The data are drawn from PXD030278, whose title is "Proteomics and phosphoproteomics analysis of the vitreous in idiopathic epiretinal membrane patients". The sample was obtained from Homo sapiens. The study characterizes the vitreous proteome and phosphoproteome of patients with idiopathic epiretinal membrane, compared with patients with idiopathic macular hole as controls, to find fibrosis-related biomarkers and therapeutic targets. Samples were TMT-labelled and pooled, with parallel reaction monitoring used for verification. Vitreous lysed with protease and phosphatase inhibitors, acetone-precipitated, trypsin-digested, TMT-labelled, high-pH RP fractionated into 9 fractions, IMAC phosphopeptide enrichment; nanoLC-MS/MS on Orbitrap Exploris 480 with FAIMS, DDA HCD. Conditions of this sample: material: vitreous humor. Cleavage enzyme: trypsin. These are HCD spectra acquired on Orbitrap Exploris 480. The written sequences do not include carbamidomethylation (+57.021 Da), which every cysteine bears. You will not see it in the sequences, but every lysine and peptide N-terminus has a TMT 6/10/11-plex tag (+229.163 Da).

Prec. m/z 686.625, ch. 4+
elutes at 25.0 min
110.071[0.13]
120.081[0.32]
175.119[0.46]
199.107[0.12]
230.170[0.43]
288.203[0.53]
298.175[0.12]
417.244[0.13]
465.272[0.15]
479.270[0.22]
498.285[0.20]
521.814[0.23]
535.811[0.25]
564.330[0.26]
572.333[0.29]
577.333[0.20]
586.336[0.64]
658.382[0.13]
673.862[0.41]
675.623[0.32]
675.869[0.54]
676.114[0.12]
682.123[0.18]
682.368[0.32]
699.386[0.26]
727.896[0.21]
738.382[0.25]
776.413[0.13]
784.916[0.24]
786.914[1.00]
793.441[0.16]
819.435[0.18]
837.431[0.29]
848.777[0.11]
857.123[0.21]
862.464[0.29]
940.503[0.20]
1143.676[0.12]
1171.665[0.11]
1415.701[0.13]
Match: ERPPTFLTPEGNASNKEELR (confident)
PTMs: only the fixed ones; Formula: C114[13C]8H197N31[15N]2O38; Explained intensity: 74%; Backbone bonds with an ion: 10 of 19; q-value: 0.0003; Species: Homo sapiens; Measured neutral mass: 2742.471 Da
What each peak is: immonium F 120.081, y1 175.119, int PT 199.107, whole tag 230.170, y2 288.203, b3-NH3 2+ 298.175, y3 417.244, b6 2+ 479.270, b2-NH3 498.285, b7 2+ 535.811, b8-H2O 2+ 577.333, b8 2+ 586.336, y10 2+ 673.862, precursor-H2O 4+ 682.123, precursor-NH3 4+ 682.368, b10 2+ 699.386, b11 2+ 727.896, y11 2+ 738.382, b17 3+ 776.413, b12 2+ 784.916, y12 2+ 786.914, b5-NH3 793.441, b18 3+ 819.435, y13 2+ 837.431, b19 3+ 857.123, b6-NH3 940.503, a8 1143.676, b8 1171.665